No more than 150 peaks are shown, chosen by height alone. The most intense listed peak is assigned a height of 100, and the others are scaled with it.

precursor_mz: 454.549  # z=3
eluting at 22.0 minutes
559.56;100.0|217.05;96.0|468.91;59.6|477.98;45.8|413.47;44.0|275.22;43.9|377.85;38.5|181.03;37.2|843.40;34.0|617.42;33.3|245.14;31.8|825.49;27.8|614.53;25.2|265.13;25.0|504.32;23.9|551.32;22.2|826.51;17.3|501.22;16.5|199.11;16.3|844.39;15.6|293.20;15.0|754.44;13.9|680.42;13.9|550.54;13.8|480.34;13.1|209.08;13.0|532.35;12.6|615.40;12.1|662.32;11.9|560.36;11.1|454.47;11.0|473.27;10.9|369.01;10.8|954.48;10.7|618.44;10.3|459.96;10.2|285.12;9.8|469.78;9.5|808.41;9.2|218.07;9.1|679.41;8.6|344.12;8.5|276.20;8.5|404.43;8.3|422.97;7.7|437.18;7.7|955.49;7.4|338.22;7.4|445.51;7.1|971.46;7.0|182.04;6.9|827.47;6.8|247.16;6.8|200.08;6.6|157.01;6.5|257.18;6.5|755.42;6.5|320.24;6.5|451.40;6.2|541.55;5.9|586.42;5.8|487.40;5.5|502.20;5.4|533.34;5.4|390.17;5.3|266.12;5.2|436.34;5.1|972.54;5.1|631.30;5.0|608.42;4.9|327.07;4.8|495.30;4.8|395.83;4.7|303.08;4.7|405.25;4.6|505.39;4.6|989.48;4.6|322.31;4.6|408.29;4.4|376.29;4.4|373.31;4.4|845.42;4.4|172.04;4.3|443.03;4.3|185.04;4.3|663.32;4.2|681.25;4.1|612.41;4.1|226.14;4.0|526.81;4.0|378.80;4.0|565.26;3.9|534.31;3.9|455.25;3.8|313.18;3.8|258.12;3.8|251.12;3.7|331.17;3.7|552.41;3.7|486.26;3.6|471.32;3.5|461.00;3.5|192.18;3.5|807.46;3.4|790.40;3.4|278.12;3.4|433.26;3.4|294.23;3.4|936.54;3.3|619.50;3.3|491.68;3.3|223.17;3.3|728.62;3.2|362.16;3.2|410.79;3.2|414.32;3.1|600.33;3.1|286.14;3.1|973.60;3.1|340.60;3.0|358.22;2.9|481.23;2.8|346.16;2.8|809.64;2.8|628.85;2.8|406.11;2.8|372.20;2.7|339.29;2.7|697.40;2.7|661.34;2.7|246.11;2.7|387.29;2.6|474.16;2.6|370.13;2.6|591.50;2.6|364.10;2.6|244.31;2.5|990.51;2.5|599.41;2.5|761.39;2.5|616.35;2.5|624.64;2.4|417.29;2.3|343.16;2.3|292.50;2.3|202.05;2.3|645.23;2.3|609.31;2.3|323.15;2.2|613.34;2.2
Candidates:
* DEYEAHINDKK (confidence 99%)
Calculated monoisotopic mass: 1360.6259 Da
Matched intensity: 43%
Bonds covered: 7 of 10
Measured neutral mass: 1360.625 Da
Marked peaks: 217.05: a2, 245.14: b2, 275.22: y2, 377.85: y6++, 404.43: y7-H2O++, 413.47: y7++, 468.91: y8-H2O++, 477.98: y8++, 504.32: y4, 505.39: y4 isotope, 559.56: y9++, 617.42: y5, 618.44: y5 isotope, 754.44: y6, 755.42: y6 isotope, 825.49: y7, 826.51: y7 isotope, 954.48: y8 or b8-H2O

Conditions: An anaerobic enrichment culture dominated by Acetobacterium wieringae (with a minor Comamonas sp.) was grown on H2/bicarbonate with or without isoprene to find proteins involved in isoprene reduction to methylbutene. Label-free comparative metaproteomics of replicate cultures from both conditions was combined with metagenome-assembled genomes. Conditions of this sample: organism: enrichment culture (Acetobacterium wieringae and Comamonas sp.); material: cells; medium: H2/bicarbonate minimal medium; treatment: no isoprene; time: 10 days. The peptides result from digestion with trypsin. Precursors were fragmented using HCD; instrument: Orbitrap Fusion Lumos. Fragment masses are of low resolution, good to about 0.5 m/z.